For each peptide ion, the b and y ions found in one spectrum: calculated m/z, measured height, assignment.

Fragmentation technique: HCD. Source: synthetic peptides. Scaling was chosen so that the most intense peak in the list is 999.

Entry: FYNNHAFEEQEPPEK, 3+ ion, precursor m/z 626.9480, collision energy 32
mz 147.113 intens 59 <y1+>; mz 235.634 intens 27 <y4++>; mz 276.155 intens 30 <y2+>; mz 311.139 intens 73 <b2+>; mz 338.646 intens 41 <b5++>
mz 364.185 intens 8 <y6++>; mz 373.208 intens 203 <y3+>; mz 374.164 intens 23 <b6++>; mz 425.182 intens 32 <b3+>; mz 447.698 intens 5 <b7++>
mz 470.261 intens 999 <y4+>; mz 512.220 intens 19 <b8++>; mz 539.225 intens 15 <b4+>; mz 576.741 intens 23 <b9++>; mz 599.304 intens 78 <y5+>
mz 640.770 intens 5 <b10++>; mz 670.810 intens 79 <y11++>; mz 676.284 intens 35 <b5+>; mz 705.291 intens 8 <b11++>; mz 727.362 intens 58 <y6+>
mz 727.831 intens 30 <y12++>; mz 747.321 intens 96 <b6+>; mz 784.852 intens 151 <y13++>; mz 856.405 intens 92 <y7+>; mz 866.384 intens 152 <y14++>
mz 894.389 intens 50 <b7+>; mz 985.447 intens 73 <y8+>; mz 1023.432 intens 58 <b8+>; mz 1132.516 intens 98 <y9+>; mz 1152.474 intens 45 <b9+>
mz 1203.553 intens 72 <y10+>; mz 1280.533 intens 13 <b10+>; mz 1340.612 intens 13 <y11+>

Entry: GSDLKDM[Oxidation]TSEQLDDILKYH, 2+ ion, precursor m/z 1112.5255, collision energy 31
mz 156.077 intens 999 <y1+>; mz 260.088 intens 366 <b3+>; mz 319.140 intens 582 <y2+>; mz 373.172 intens 94 <b4+>; mz 447.235 intens 248 <y3+>
mz 560.319 intens 147 <y4+>; mz 604.759 intens 52 <b11++>; mz 616.294 intens 183 <b6+>; mz 673.403 intens 70 <y5+>; mz 763.329 intens 40 <b7+>
mz 776.328 intens 49 <b14++>; mz 788.430 intens 67 <y6+>

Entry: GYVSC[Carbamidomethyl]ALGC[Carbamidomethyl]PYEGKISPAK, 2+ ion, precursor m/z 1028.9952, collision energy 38
mz 147.113 intens 199 <y1+>; mz 218.150 intens 199 <y2+>; mz 221.092 intens 719 <b2+>; mz 315.203 intens 764 <y3+>; mz 320.160 intens 308 <b3+>
mz 402.235 intens 621 <y4+>; mz 407.193 intens 189 <b4+>; mz 515.319 intens 73 <y5+>; mz 545.301 intens 63 <y10++>; mz 638.260 intens 71 <b6+>
mz 643.414 intens 179 <y6+>; mz 700.435 intens 579 <y7+>; mz 829.478 intens 196 <y8+>; mz 1089.594 intens 999 <y10+>; mz 1249.625 intens 217 <y11+>
mz 1306.646 intens 519 <y12+>; mz 1419.730 intens 149 <y13+>; mz 1490.767 intens 61 <y14+>

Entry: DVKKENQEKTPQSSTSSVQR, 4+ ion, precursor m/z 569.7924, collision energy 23
mz 215.103 intens 86 <b2+>; mz 245.143 intens 68 <y4++>; mz 288.659 intens 112 <y5++>; mz 303.178 intens 110 <y2+>; mz 339.182 intens 119 <y6++>
mz 382.698 intens 120 <y7++>; mz 402.246 intens 158 <y3+>; mz 426.215 intens 47 <y8++>; mz 475.916 intens 323 <b12+++>; mz 489.278 intens 696 <y4+>
mz 504.927 intens 212 <b13+++>; mz 533.937 intens 539 <b14+++>; mz 538.770 intens 77 <y10++>; mz 567.620 intens 576 <b15+++>; mz 576.310 intens 999 <y5+>
mz 596.630 intens 239 <b16+++>; mz 600.815 intens 68 <b10++>; mz 625.641 intens 80 <b17+++>; mz 677.358 intens 507 <y6+>; mz 688.022 intens 447 <y18+++>
mz 701.350 intens 67 <b19+++>; mz 713.370 intens 145 <b12++>; mz 717.863 intens 84 <y13++>; mz 756.886 intens 164 <b13++>; mz 764.390 intens 188 <y7+>
mz 800.402 intens 188 <b14++>; mz 850.926 intens 90 <b15++>; mz 851.422 intens 285 <y8+>

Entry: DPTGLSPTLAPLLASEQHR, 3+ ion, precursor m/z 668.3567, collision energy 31
mz 175.119 intens 93 <y1+>; mz 213.087 intens 109 <b2+>; mz 314.135 intens 102 <b3+>; mz 328.659 intens 29 <y5++>; mz 364.178 intens 28 <y6++>
mz 371.156 intens 125 <b4+>; mz 420.720 intens 54 <y7++>; mz 440.236 intens 71 <y3+>; mz 477.262 intens 68 <y8++>; mz 484.240 intens 149 <b5+>
mz 525.788 intens 378 <y9++>; mz 561.307 intens 166 <y10++>; mz 569.279 intens 64 <y4+>; mz 571.272 intens 146 <b6+>; mz 617.849 intens 39 <y11++>
mz 656.311 intens 274 <y5+>; mz 716.899 intens 234 <y13++>; mz 727.348 intens 501 <y6+>; mz 760.415 intens 132 <y14++>; mz 769.373 intens 71 <b8+>
mz 816.957 intens 17 <y15++>; mz 840.432 intens 339 <y7+>; mz 845.468 intens 42 <y16++>; mz 882.457 intens 141 <b9+>; mz 895.992 intens 27 <y17++>
mz 953.494 intens 333 <b10+>; mz 953.516 intens 333 <y8+>; mz 1050.547 intens 999 <b11+>; mz 1050.569 intens 999 <y9+>; mz 1121.606 intens 231 <y10+>
mz 1163.631 intens 34 <b12+>; mz 1234.690 intens 43 <y11+>; mz 1335.738 intens 17 <y12+>; mz 1432.791 intens 30 <y13+>

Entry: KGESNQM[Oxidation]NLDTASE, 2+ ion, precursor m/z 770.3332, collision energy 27
mz 148.060 intens 236 <y1+>; mz 235.092 intens 999 <y2+>; mz 306.130 intens 160 <y3+>; mz 315.166 intens 60 <b3+>; mz 396.171 intens 20 <b7++>
mz 402.198 intens 30 <b4+>; mz 407.177 intens 113 <y4+>; mz 453.193 intens 152 <b8++>; mz 509.735 intens 229 <b9++>; mz 516.241 intens 44 <b5+>
mz 522.204 intens 76 <y5+>; mz 567.248 intens 181 <b10++>; mz 617.772 intens 628 <b11++>; mz 635.288 intens 78 <y6+>; mz 644.300 intens 429 <b6+>
mz 653.291 intens 156 <b12++>; mz 696.807 intens 190 <b13++>; mz 749.331 intens 17 <y7+>; mz 791.335 intens 120 <b7+>; mz 896.367 intens 16 <y8+>
mz 905.378 intens 180 <b8+>; mz 1018.462 intens 348 <b9+>; mz 1133.489 intens 337 <b10+>; mz 1234.537 intens 170 <b11+>; mz 1305.574 intens 234 <b12+>
mz 1392.606 intens 13 <b13+>